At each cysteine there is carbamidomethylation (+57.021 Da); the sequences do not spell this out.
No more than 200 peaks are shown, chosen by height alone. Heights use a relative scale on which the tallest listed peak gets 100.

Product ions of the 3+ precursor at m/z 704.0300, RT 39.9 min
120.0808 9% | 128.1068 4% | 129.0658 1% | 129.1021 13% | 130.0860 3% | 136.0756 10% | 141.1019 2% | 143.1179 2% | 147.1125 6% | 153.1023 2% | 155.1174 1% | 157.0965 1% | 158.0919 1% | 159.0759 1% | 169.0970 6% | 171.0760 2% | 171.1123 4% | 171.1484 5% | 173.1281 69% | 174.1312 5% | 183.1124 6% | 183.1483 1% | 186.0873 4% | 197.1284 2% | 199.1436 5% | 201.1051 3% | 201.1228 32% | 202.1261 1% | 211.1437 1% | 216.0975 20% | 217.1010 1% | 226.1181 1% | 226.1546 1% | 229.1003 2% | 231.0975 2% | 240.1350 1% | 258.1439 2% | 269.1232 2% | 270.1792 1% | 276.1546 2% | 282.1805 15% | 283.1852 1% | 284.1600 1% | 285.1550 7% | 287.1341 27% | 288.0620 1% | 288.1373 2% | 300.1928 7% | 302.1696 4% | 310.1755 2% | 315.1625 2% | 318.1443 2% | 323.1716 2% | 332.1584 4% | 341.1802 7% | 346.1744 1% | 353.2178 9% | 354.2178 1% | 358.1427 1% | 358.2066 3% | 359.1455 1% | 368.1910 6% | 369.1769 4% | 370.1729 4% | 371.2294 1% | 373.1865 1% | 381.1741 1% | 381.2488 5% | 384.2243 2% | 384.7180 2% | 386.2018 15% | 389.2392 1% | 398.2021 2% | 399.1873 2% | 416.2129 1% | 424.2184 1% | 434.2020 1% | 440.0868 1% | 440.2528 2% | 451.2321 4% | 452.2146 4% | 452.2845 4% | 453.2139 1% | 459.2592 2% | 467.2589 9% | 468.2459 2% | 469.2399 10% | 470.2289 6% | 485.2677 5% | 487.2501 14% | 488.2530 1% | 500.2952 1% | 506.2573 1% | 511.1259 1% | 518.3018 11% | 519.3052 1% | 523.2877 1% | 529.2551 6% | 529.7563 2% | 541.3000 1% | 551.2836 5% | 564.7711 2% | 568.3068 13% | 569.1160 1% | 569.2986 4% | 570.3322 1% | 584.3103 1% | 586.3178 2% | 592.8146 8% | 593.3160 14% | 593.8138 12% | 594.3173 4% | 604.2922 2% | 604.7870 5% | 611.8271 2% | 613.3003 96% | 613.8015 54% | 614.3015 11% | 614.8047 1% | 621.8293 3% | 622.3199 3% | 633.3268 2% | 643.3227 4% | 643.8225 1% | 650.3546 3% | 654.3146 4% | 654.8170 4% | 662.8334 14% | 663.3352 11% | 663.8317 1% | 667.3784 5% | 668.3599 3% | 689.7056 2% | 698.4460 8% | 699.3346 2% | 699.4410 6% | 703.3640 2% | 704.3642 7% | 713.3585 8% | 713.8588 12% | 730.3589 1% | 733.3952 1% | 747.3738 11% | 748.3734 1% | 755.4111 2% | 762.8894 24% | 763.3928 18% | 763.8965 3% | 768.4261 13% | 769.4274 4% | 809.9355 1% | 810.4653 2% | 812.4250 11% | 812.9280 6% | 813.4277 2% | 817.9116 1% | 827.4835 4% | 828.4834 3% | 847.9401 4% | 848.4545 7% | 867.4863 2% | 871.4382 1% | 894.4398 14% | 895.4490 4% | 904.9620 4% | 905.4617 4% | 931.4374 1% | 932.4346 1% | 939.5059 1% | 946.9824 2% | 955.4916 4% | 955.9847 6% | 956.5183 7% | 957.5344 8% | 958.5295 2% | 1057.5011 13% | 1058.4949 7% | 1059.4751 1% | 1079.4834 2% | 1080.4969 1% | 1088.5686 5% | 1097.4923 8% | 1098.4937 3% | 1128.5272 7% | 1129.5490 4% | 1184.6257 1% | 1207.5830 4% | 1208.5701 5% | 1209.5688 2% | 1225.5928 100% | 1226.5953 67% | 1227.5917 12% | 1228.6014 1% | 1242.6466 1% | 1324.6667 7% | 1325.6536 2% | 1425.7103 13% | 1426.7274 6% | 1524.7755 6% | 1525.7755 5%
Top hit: TVTNAVVTVPAYFNDSQRQ
Assignment confidence: 0.90
Theoretical neutral mass: 2109.0491 Da; Share of listed intensity explained: 61%; Bond coverage: 10 of 18; From protein: Heat shock cognate 71 kDa protein (HSPA8, P11142); Protein's organism: Homo sapiens; Neutral mass: 2109.068 Da; Order not shown by the fragments: T1-V2, Y12-Q19
Ions assigned: {"1057.5011": "y8", "529.2551": "y8²⁺", "1128.5272": "y9 +A", "564.7711": "y9²⁺", "1225.5928": "y10 +P", "613.3003": "y10²⁺", "1324.6667": "y11 +V", "662.8334": "y11²⁺", "1425.7103": "y12 +T", "713.3585": "y12²⁺", "1524.7755": "y13 +V", "762.8894": "y13²⁺", "812.4250": "y14²⁺ +V", "847.9401": "y15²⁺ +A", "904.9620": "y16²⁺ +N", "955.4916": "y17²⁺ +T", "201.1228": "b2 +TV", "302.1696": "b3 +T", "416.2129": "b4 +N", "487.2501": "b5 +A", "586.3178": "b6 +V", "129.0658": "y1-H2O", "1207.5830": "y10-H2O", "1208.5701": "y10-NH3", "604.2922": "y10-H2O²⁺", "604.7870": "y10-NH3²⁺", "654.3146": "y11-NH3²⁺", "946.9824": "y17-NH3²⁺", "183.1124": "b2-H2O", "284.1600": "b3-H2O", "398.2021": "b4-H2O", "399.1873": "b4-NH3", "469.2399": "b5-H2O", "470.2289": "b5-NH3", "568.3068": "b6-H2O", "569.2986": "b6-NH3", "667.3784": "b7-H2O", "668.3599": "b7-NH3", "768.4261": "b8-H2O", "173.1281": "a2", "459.2592": "a5", "120.0808": "F immonium", "136.0756": "Y immonium", "174.1312": "a2 iso1", "202.1261": "b2 iso1", "488.2530": "b5 iso1", "529.7563": "y8²⁺ iso1", "613.8015": "y10²⁺ iso1", "614.3015": "y10²⁺ iso2", "614.8047": "y10²⁺ iso3", "654.8170": "y11-NH3²⁺ iso1", "663.3352": "y11²⁺ iso1", "663.8317": "y11²⁺ iso2", "713.8588": "y12²⁺ iso1", "763.3928": "y13²⁺ iso1", "763.8965": "y13²⁺ iso2", "769.4274": "b8-H2O iso1", "812.9280": "y14²⁺ iso1", "813.4277": "y14²⁺ iso2", "905.4617": "y16²⁺ iso1", "955.9847": "y17²⁺ iso1", "1209.5688": "y10-NH3 iso1", "1226.5953": "y10 iso1", "1227.5917": "y10 iso2", "1228.6014": "y10 iso3", "1525.7755": "y13 iso1"}

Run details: The origin of the sample is Homo sapiens. Ion dissociation was performed by HCD.